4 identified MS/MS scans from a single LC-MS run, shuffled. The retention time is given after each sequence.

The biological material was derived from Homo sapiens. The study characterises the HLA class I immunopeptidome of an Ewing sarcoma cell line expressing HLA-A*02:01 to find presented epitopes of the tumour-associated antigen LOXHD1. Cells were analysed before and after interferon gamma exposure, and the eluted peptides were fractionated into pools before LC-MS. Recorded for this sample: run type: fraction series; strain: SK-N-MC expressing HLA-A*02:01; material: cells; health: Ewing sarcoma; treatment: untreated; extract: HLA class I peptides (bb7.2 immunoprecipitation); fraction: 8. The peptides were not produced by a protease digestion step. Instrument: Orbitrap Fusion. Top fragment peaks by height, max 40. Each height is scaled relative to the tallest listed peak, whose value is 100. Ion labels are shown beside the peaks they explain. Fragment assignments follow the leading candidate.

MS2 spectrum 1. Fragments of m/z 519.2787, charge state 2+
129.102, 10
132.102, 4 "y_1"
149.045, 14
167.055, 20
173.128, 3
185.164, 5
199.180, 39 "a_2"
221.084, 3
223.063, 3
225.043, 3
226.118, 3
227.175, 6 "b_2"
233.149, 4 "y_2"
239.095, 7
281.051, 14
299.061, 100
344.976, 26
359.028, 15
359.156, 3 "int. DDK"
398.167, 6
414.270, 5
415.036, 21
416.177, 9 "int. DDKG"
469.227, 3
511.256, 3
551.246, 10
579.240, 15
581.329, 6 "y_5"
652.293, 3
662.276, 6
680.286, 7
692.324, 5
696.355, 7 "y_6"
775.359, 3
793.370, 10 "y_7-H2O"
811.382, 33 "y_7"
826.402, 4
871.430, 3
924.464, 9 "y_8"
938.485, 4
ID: LIDDKGYTL (98%)
Retention time: 52.1 min

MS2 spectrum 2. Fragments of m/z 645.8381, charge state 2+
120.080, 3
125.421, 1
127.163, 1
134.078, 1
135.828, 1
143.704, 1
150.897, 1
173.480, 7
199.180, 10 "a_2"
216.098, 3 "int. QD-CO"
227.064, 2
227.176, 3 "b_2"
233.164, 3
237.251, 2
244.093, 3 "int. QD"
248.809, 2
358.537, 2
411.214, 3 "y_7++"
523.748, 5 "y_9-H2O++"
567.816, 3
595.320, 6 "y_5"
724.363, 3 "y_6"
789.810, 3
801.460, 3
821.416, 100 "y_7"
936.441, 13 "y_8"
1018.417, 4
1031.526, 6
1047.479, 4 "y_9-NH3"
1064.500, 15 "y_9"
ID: LLQDPESYVRA (99%)
Retention time: 55.6 min

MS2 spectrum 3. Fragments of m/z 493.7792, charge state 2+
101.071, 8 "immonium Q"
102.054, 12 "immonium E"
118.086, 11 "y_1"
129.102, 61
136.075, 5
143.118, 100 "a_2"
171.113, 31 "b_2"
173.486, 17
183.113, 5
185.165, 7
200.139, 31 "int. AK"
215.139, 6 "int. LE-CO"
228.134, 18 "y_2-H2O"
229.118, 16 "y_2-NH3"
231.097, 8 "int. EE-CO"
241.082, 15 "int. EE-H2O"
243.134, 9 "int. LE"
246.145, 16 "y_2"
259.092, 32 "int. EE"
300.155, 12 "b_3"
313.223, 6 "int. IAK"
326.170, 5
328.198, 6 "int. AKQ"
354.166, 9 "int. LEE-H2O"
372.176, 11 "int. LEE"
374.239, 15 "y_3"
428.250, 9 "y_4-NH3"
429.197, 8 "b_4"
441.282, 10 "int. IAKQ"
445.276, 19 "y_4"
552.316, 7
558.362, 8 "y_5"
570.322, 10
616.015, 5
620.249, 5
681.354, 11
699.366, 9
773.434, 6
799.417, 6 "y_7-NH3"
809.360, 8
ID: GLEEIAKQV (99%)
Retention time: 54.1 min

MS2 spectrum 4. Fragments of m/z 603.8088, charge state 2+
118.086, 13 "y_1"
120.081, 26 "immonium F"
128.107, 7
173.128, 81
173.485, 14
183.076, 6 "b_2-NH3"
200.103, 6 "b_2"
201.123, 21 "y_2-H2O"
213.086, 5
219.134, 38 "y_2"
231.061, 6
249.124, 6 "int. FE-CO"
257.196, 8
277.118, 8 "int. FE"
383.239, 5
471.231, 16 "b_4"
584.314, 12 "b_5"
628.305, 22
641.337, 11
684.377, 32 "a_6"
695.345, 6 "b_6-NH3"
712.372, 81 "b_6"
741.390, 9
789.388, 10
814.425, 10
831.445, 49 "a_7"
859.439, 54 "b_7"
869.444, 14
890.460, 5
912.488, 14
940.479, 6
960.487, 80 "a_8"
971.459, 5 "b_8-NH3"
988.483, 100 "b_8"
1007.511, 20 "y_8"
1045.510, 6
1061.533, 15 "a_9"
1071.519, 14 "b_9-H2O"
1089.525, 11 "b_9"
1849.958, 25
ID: AQDRLQFETV (99%)
Retention time: 50.5 min